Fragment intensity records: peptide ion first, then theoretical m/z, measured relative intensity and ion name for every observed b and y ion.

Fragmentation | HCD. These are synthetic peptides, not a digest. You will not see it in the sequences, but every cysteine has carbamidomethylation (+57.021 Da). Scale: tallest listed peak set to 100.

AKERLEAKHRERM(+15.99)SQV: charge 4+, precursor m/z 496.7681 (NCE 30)
200.1394 (4) = b2
243.1414 (1) = b6^3+
243.1452 (1) = b4^2+
364.2085 (2) = b6^2+
419.8875 (7) = y10^3+
450.2530 (2) = b11^3+
529.7617 (4) = y8^2+
552.6301 (7) = y13^3+
580.3091 (1) = b14^3+
593.8091 (2) = y9^2+
595.6443 (100) = y14^3+
622.9954 (6) = b15^3+
629.3277 (8) = y10^2+
638.3427 (35) = y15^3+
693.8489 (2) = y11^2+
727.4097 (4) = b6
750.3910 (1) = y12^2+

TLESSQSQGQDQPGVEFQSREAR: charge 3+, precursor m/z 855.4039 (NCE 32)
175.1190 (9) = y1
215.1390 (60) = b2
246.1561 (21) = y2
344.1816 (14) = b3
375.1987 (3) = y3
431.2137 (4) = b4
447.2330 (6) = y7^2+
511.7543 (8) = y8^2+
518.2457 (3) = b5
589.7993 (8) = y10^2+
638.3256 (55) = y11^2+
702.3549 (100) = y12^2+
759.8684 (19) = y13^2+
823.8977 (10) = y14^2+
852.4084 (89) = y15^2+
893.4588 (6) = y7
916.4377 (27) = y16^2+
959.9537 (89) = y17^2+
1022.5014 (4) = y8
1023.9830 (28) = y18^2+
1067.4990 (37) = y19^2+
1111.0150 (71) = y20^2+
1175.5364 (74) = y21^2+
1232.0784 (3) = y22^2+
1275.6440 (4) = y11
1403.7026 (7) = y12

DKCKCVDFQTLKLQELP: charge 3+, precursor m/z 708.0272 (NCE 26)
116.0706 (86) = y1
229.1547 (12) = y2
453.6940 (7) = b7^2+
532.2548 (4) = b4
591.2575 (6) = b9^2+
818.9129 (6) = b13^2+
882.9422 (14) = b14^2+
906.3808 (6) = b7
947.4635 (66) = b15^2+
1004.0056 (100) = b16^2+
1004.0237 (100) = y16^2+

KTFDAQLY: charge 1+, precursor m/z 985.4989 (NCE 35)
182.0812 (26) = y1
230.1499 (21) = b2
295.1652 (10) = y2
377.2183 (40) = b3
423.2238 (5) = y3
492.2453 (100) = b4
563.2824 (55) = b5
691.3409 (64) = b6
804.4250 (48) = b7

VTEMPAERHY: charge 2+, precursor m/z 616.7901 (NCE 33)
182.0812 (2) = y1
201.1234 (9) = b2
319.1401 (4) = y2
330.1660 (14) = b3
386.6905 (19) = y6^2+
452.2107 (8) = y7^2+
461.2065 (1) = b4
475.2412 (6) = y3
516.7320 (3) = y8^2+
558.2592 (1) = b5
567.2559 (5) = y9^2+
604.2838 (2) = y4
675.3209 (9) = y5
772.3737 (100) = y6
903.4141 (19) = y7
914.4400 (2) = b8
1032.4568 (23) = y8
1133.5044 (7) = y9

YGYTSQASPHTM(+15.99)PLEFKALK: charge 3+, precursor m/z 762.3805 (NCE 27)
147.1128 (7) = y1
221.0921 (33) = b2
260.1969 (5) = y2
331.2340 (11) = y3
384.1554 (29) = b3
459.3289 (3) = y4
485.2031 (19) = b4
572.2351 (4) = b5
597.3336 (3) = y10^2+
606.3973 (8) = y5
665.8630 (9) = y11^2+
714.3894 (33) = y12^2+
719.3088 (3) = b13^2+
757.9054 (31) = y13^2+
793.4240 (59) = y14^2+
857.4532 (25) = y15^2+
900.9693 (100) = y16^2+
945.5768 (15) = y8
951.4931 (95) = y17^2+
1033.0248 (17) = y18^2+
1061.5355 (36) = y19^2+
1193.6599 (3) = y10
1427.7715 (3) = y12

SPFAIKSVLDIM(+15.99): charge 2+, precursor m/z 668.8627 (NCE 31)
166.0532 (100) = y1
185.0921 (12) = b2
279.1373 (23) = y2
332.1605 (11) = b3
394.1642 (4) = y3
403.1976 (22) = b4
472.2842 (1) = b9^2+
507.2483 (4) = y4
516.2817 (15) = b5
529.7977 (12) = b10^2+
586.3397 (1) = b11^2+
625.3467 (2) = y11^2+
644.3766 (5) = b6
693.3488 (1) = y6
731.4086 (5) = b7
821.4437 (8) = y7
830.4771 (6) = b8
934.5278 (7) = y8
943.5612 (9) = b9
1005.5649 (7) = y9
1058.5880 (29) = b10
1152.6333 (5) = y10
1171.6721 (12) = b11

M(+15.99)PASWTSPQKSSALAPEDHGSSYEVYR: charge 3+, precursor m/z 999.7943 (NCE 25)
175.1190 (9) = y1
245.0954 (20) = b2
316.1326 (23) = b3
338.1823 (5) = y2
403.1646 (16) = b4
437.2507 (9) = y3
549.2542 (22) = y9^2+
589.2439 (7) = b5
606.7676 (6) = y10^2+
690.2916 (14) = b6
719.8153 (100) = y12^2+
744.8612 (12) = b14^2+
755.3339 (43) = y13^2+
777.3236 (10) = b7
780.3798 (35) = b15^2+
811.8759 (8) = y14^2+
816.3887 (8) = y6
847.3945 (6) = y15^2+
903.4207 (9) = y7
960.4421 (23) = y8
998.4739 (10) = y18^2+
1002.4349 (6) = b9
1019.4704 (16) = b19^2+
1097.5011 (19) = y9
1111.0297 (24) = y20^2+
1154.5457 (36) = y21^2+
1205.0695 (27) = y22^2+
1212.5280 (14) = y10
1298.1091 (15) = y23^2+
1341.6251 (40) = y24^2+
1377.1437 (14) = y25^2+
1438.6233 (71) = y12
1509.6605 (10) = y13
1559.7522 (16) = b15

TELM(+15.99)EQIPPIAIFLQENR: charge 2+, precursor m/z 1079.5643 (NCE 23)
175.1190 (2) = y1
289.1619 (2) = y2
344.1816 (1) = b3
418.2045 (3) = y3
491.2170 (4) = b4
546.2631 (4) = y4
620.2596 (4) = b5
649.3668 (2) = y11^2+
659.3471 (3) = y5
748.3182 (16) = b6
806.4155 (8) = y6
861.4022 (80) = b7
907.9771 (2) = y15^2+
919.4996 (4) = y7
958.4550 (2) = b8
964.5192 (4) = y16^2+
990.5367 (9) = y8
1168.5918 (4) = b10
1200.6736 (3) = y10
1239.6289 (2) = b11
1297.7263 (100) = y11
1352.7130 (3) = b12
1410.8103 (6) = y12
1499.7814 (1) = b13
1538.8689 (1) = y13
1612.8655 (1) = b14
1667.9115 (1) = y14

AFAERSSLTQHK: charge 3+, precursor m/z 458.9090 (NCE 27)
147.1128 (2) = y1
219.1128 (9) = b2
257.1426 (1) = y4^2+
284.1717 (2) = y2
290.1499 (1) = b3
313.6847 (1) = y5^2+
412.2303 (1) = y3
478.7672 (2) = y8^2+
513.2780 (3) = y4
543.2885 (9) = y9^2+
578.8071 (100) = y10^2+
614.8071 (1) = b11^2+
626.3621 (2) = y5
652.3413 (21) = y11^2+
749.3577 (1) = b7
800.4261 (1) = y7
862.4418 (1) = b8
1091.5480 (1) = b10

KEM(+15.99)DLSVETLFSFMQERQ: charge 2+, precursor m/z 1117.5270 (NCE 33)
147.0764 (95) = y1
258.1448 (34) = b2
303.1775 (63) = y2
405.1802 (33) = b3
432.2201 (21) = y3
520.2072 (48) = b4
525.2446 (20) = b9^2+
560.2787 (39) = y4
633.2913 (18) = b5
691.3192 (57) = y5
838.3876 (50) = y6
925.4196 (81) = y7
1072.4880 (100) = y8

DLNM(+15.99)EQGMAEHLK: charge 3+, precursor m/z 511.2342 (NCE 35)
147.1128 (100) = y1
229.1183 (25) = b2
260.1969 (24) = y2
343.1612 (6) = b3
397.2558 (18) = y3
457.2317 (5) = y8^2+
490.1966 (6) = b4
526.2984 (17) = y4
595.2706 (6) = y10^2+
597.3355 (39) = y5
652.2921 (5) = y11^2+
728.3760 (11) = y6
785.3975 (29) = y7
913.4560 (7) = y8
1042.4987 (10) = y9

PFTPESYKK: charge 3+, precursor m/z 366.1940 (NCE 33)
147.1128 (100) = y1
245.1284 (51) = b2
275.2078 (45) = y2
346.1761 (74) = b3
376.2029 (46) = y6^2+
443.2289 (15) = b4
525.3031 (44) = y4
751.3985 (37) = y6